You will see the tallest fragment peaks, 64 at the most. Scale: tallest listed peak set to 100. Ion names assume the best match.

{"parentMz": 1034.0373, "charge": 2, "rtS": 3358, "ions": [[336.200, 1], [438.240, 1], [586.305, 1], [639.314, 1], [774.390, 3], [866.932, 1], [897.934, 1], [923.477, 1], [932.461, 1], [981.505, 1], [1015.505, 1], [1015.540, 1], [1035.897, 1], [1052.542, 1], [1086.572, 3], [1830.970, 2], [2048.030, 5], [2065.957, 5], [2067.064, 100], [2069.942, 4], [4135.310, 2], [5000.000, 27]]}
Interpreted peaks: 981.505 -> y8 | 1052.542 -> y9 +A | 1830.970 -> y16 | 336.200 -> b3 +HVV | 774.390 -> b7 | 1015.540 -> b9 +QL | 1086.572 -> b10 +A | 932.461 -> b16^2 | 866.932 -> b15-H2O^2 | 923.477 -> b16-H2O^2 | 2067.064 -> precursor
Peptide call: HVVHDSVQLAPYFEQLGK - 90%
Modifications: none; Calculated mass: 2066.0585 Da; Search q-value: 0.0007; Order not fixed by the main ion series: H1-V2, H4-V7, Q8-L9, P11-L16, G17-K18

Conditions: The analysed material came from Adineta vaga. Recorded for this sample: material: whole animal soluble protein extract. Proteins were cut into peptides with trypsin. These spectra were measured on timsTOF Pro.